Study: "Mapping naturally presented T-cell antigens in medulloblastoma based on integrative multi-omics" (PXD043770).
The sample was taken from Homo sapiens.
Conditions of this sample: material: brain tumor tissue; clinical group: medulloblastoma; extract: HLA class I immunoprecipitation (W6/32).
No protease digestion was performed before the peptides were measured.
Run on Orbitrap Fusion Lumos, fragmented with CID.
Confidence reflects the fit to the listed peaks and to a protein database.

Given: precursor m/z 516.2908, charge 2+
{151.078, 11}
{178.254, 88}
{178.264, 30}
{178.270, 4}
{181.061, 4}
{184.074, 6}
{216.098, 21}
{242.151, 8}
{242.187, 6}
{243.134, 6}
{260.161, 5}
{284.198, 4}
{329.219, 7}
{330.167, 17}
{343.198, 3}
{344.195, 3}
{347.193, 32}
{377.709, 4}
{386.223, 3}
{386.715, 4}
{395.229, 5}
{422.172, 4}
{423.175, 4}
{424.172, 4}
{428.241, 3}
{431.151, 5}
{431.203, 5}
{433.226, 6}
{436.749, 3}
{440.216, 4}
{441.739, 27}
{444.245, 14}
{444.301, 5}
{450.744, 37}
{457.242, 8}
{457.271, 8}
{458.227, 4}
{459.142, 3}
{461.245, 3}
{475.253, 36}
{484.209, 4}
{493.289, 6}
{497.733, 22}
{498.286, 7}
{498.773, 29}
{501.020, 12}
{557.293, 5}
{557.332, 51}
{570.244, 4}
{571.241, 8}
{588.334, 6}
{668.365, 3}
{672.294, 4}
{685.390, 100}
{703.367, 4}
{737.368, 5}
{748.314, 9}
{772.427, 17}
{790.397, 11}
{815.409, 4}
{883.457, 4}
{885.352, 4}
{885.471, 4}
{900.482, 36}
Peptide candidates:
- KISDIQSQL	99%
Modified residues: none | Formula: C44H78N12O16 | Calculated monoisotopic mass: 1030.5659 Da | Precursor error: +1.1 ppm | Matched intensity: 58% | Bonds covered: 7 of 8 | Protein's organism: Homo sapiens | Neutral mass: 1030.567 Da
Annotated peaks: {"int QS": 216.098, "y2-H2O": 242.151, "b2": 242.187, "y2-NH3": 243.134, "y2": 260.161, "b3": 329.219, "y3-NH3": 330.167, "b6 2+": 343.198, "y3": 347.193, "b7-H2O 2+": 377.709, "b7 2+": 386.715, "b8-H2O 2+": 441.739, "b4": 444.245, "b8 2+": 450.744, "y4-H2O": 457.242, "y4-NH3": 458.227, "y4": 475.253, "b5": 557.332, "y5": 588.334, "b6-NH3": 668.365, "b6": 685.390, "y6": 703.367, "b7": 772.427, "y7": 790.397, "b8-NH3": 883.457, "y8-H2O": 885.471, "b8": 900.482}